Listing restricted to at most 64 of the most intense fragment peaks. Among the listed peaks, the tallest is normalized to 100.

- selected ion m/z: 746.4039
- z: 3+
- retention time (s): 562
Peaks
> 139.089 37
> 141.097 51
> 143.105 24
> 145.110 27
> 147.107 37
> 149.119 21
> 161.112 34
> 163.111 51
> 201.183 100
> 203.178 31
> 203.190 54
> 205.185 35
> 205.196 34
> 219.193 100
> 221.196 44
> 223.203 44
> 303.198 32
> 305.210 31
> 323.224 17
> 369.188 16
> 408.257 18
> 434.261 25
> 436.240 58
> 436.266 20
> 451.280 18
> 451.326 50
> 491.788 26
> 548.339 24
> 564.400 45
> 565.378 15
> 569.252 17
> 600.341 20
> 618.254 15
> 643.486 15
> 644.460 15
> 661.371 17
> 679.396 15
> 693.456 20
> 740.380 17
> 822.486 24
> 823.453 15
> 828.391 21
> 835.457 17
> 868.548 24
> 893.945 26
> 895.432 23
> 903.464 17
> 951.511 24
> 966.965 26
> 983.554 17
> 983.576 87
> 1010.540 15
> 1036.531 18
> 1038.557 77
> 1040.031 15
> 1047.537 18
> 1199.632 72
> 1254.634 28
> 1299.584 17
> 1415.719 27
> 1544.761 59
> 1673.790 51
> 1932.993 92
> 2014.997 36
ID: (+304.21)-MK(+304.21)DTDSEEELK(+304.21)
Match probability: 99%
Modifications: an iTRAQ 8-plex tag on the N-terminus, an iTRAQ 8-plex tag on K2 and an iTRAQ 8-plex tag on K11 | Molecular formula: C74[13C]21H161N22[15N]3O33S | Share of listed intensity explained: 30% | Precursor neutral mass: 2236.190 Da
Fragment matches: 305.210: cleaved tag | 408.257: a1 | 451.326: y1 | 564.400: y2 | 822.486: y4 | 828.391: b9-H2O++ | 868.548: b2 | 893.945: b10++ | 983.576: b3 | 1038.557: y6 | 1199.632: b5 | 1254.634: y8 | 1415.719: b7 | 1544.761: b8 | 1673.790: b9

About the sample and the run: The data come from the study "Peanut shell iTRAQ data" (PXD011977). Material from Arachis hypogaea was analysed. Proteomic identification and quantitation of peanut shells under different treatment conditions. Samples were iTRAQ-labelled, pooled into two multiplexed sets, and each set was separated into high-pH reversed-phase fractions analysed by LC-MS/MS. Sample details: run type: fraction series; material: shell; extract: high-pH reversed-phase peptide fraction; itraq channels: mixed treatment conditions. Enzymatic digestion was performed using trypsin. Instrument: TripleTOF 5600.